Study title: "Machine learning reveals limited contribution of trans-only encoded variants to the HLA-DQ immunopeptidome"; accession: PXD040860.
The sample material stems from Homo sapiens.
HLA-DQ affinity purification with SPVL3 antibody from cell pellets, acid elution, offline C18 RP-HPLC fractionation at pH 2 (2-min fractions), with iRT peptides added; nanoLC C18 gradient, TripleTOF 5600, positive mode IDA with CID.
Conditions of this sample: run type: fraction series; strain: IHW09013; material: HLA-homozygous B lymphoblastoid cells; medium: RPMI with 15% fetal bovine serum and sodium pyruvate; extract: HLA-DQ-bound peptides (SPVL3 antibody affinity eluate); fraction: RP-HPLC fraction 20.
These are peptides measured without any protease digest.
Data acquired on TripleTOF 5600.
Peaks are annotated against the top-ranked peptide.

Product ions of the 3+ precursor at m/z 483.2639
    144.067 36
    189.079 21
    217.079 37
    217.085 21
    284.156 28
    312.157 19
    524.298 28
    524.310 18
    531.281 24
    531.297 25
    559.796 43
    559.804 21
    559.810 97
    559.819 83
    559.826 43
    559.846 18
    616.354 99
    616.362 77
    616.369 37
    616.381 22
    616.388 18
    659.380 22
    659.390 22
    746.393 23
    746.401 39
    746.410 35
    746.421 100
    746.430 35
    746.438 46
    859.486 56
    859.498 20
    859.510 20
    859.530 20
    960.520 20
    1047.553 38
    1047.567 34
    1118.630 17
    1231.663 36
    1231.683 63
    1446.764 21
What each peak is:
| m/z | ion |
|---|---|
| 531.281 | y4 |
| 659.380 | y5 |
| 746.421 | y6 |
| 859.498 | y7 |
| 960.520 | y8 |
| 1047.567 | y9 |
| 524.298 | y9++ |
| 1118.630 | y10 |
| 559.810 | y10++ |
| 1231.683 | y11 |
| 616.354 | y11++ |
| 217.079 | b2 |
| 312.157 | b3-H2O |
Match: DTLASTLSKVREQ
Chance of being right: 99%
Alternatives: none
Modified residues: none | Monoisotopic mass: 1446.7678 Da | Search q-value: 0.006 | Protein's organism: Bos taurus